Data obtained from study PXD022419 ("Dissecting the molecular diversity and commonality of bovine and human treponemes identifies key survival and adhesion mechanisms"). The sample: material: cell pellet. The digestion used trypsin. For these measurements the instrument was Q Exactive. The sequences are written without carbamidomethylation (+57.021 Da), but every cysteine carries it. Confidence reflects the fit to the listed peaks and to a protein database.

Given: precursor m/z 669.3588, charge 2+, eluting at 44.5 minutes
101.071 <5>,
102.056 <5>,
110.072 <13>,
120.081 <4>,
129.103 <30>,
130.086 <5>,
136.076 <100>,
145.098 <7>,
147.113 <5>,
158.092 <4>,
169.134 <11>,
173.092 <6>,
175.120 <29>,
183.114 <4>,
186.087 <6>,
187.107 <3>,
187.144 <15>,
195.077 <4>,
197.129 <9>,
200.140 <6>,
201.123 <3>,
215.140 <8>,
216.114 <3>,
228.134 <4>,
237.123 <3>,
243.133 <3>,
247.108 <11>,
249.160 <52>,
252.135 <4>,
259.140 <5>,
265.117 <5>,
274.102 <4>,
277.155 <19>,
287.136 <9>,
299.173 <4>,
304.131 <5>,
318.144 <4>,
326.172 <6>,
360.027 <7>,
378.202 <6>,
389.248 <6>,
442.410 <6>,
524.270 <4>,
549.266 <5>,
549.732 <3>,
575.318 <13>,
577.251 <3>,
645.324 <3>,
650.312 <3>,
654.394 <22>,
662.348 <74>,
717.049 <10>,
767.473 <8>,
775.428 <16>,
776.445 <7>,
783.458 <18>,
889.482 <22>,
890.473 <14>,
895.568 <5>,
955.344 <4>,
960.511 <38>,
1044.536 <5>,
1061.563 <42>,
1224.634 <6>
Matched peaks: 102.056 is immonium E | 136.076 is immonium Y | 145.098 is internal-TA-CO | 158.092 is y1-NH3 | 173.092 is internal-TA | 175.120 is y1 | 183.114 is internal-IS-H2O | 186.087 is internal-AN | 187.144 is internal-LT-CO | 197.129 is internal-LT-H2O | 200.140 is internal-NI-CO | 201.123 is internal-IS | 215.140 is internal-LT | 228.134 is internal-NI | 237.123 is internal-YT-CO | 243.133 is internal-EL | 247.108 is internal-YT-H2O | 249.160 is a2 | 259.140 is b2-H2O | 265.117 is internal-YT | 274.102 is internal-SGE | 277.155 is b2 | 287.136 is internal-TAN | 299.173 is internal-ANI | 378.202 is b3 | 389.248 is y3 | 575.318 is y5 | 645.324 is y6-NH3 | 662.348 is y6 | 775.428 is y7 | 889.482 is y8 | 960.511 is y9 | 1044.536 is b10-H2O | 1061.563 is y10 | 1224.634 is y11
Sequence: IYTANISGELTR, probability 99%
Modifications: none
Formula: C58H96N16O20
Error: +3.3 ppm
Bonds covered: 9 of 11
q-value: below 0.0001
Protein: DUF342 domain-containing protein (FUT82_06145, A0A0B7GQR1)
Position in protein: 435-446